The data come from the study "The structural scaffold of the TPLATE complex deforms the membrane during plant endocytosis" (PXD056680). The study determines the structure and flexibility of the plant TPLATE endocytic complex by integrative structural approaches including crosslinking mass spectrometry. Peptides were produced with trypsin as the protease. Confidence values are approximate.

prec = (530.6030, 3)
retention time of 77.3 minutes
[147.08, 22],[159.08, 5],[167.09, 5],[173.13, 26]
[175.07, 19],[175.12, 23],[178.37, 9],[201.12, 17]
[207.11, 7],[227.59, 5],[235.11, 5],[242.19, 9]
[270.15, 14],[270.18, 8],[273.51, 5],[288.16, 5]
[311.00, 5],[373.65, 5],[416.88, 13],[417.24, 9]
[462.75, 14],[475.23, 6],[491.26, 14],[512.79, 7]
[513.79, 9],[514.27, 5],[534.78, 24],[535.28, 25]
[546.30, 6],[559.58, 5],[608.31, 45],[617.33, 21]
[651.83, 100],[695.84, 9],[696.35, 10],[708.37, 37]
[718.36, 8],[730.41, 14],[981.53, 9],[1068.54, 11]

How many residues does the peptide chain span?
It contains 14 residues.

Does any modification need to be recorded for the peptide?
Yes. To report: carbamidomethylation on H8.

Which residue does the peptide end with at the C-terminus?
Arginine, i.e. R.

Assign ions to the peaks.
651.83 → y11(2+)
608.31 → y10(2+)
708.37 → y12(2+)
173.13 → int SL-CO
535.28 → y9(2+) isotope
534.78 → y9(2+)
175.12 → y1
147.08 → a2
617.33 → y5
175.07 → b2
201.12 → int SL
730.41 → y6
491.26 → y8(2+)
462.75 → y7(2+)
270.15 → b3-H2O
1068.54 → y9
981.53 → y8
417.24 → y3
207.11 → int SF-CO
235.11 → int SF
288.16 → b3

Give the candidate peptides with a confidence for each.
1) SSLSFSGH(+57.02)LAELER (good)

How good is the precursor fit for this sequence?
+1.7 ppm, based on a calculated m/z of 530.6021.